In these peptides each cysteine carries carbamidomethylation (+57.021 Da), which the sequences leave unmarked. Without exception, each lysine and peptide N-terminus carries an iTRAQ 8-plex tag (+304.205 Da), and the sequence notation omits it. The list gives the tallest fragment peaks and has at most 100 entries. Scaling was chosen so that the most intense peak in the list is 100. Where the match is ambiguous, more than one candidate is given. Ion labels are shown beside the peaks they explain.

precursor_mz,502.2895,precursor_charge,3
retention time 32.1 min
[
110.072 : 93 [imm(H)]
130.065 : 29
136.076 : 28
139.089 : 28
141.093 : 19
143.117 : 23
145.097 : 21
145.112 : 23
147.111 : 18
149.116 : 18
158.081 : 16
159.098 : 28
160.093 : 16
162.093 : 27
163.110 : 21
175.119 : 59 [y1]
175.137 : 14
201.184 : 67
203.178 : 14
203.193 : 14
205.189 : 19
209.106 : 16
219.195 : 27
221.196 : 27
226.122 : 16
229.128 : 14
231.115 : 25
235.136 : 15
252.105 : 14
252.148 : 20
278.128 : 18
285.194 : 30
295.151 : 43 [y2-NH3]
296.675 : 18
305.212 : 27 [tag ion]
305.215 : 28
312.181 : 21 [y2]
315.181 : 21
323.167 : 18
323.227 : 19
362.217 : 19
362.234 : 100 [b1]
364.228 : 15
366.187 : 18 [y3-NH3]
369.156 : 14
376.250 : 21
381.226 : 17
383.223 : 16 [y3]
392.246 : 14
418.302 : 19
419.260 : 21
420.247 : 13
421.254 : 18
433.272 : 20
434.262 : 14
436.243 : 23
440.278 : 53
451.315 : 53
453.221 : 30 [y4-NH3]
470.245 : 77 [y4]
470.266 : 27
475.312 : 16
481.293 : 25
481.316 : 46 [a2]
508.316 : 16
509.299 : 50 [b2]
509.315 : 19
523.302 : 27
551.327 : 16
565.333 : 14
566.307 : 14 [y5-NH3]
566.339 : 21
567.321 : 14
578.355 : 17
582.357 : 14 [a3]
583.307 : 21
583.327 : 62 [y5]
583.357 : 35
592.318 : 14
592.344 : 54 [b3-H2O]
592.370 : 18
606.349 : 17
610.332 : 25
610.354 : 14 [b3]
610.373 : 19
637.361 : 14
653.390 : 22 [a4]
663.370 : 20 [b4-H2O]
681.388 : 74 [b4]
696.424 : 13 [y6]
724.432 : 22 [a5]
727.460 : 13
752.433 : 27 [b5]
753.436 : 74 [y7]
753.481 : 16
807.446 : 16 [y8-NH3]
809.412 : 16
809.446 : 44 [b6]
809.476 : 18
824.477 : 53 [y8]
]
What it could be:
1. GFTAAGILSAHR 99%
Modifications: only the fixed ones; Formula: C60[13C]7H109N20[15N]O18; Theoretical neutral mass: 1503.8465 Da; Precursor mass error: +0.1 ppm; Explained intensity: 42%; Species: Felis catus; Observed mass: 1503.847 Da; Residues whose order the peaks leave open: none

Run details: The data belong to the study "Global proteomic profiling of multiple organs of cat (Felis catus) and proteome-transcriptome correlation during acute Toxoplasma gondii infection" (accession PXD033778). The sample under study is from Felis catus. Conditions of this sample: time: 7 days post-infection. Digestion protease: trypsin. The mass spectrometer was TripleTOF 5600.